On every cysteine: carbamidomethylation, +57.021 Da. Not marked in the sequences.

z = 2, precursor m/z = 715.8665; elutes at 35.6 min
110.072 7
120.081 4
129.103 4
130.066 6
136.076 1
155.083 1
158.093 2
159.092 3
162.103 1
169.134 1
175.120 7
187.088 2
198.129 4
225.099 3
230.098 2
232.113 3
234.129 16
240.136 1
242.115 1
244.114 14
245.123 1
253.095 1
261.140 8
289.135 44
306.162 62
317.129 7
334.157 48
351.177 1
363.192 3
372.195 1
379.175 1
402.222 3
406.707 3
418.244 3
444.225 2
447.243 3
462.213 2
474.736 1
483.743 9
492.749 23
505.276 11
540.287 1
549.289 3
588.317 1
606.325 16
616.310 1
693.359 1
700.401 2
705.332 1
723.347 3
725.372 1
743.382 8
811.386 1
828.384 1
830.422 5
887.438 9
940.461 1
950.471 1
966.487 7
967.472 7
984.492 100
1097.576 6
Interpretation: WFIPGSHTSGVSR (99%)
Mods: none | Error: +5.7 ppm | Explained intensity: 73% | Bond coverage: 9 of 12 | Protein match: Phytanoyl-CoA dioxygenase domain-containing protein 1 (PHYHD1, Q5SRE7) | Order not fixed by the main ion series: W1-F2, G10-S12
Fragment assignments: 175.120 y1, 418.244 y4, 505.276 y5, 606.325 y6, 743.382 y7, 372.195 y7^2, 830.422 y8, 887.438 y9, 444.225 y9^2, 984.492 y10, 492.749 y10^2, 1097.576 y11, 549.289 y11^2, 334.157 b2, 447.243 b3, 158.093 y1-NH3, 245.123 y2-NH3, 588.317 y6-H2O, 725.372 y7-H2O, 363.192 y7-H2O^2, 406.707 y8-H2O^2, 966.487 y10-H2O, 967.472 y10-NH3, 483.743 y10-H2O^2, 540.287 y11-H2O^2, 306.162 a2, 155.083 int(PG), 225.099 int(SH), 242.115 int(PGS), 379.175 int(PGSH), 110.072 imm(H), 120.081 imm(F), 159.092 imm(W)

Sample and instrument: Sampled organism(s): Homo sapiens. Fragmentation was done with HCD.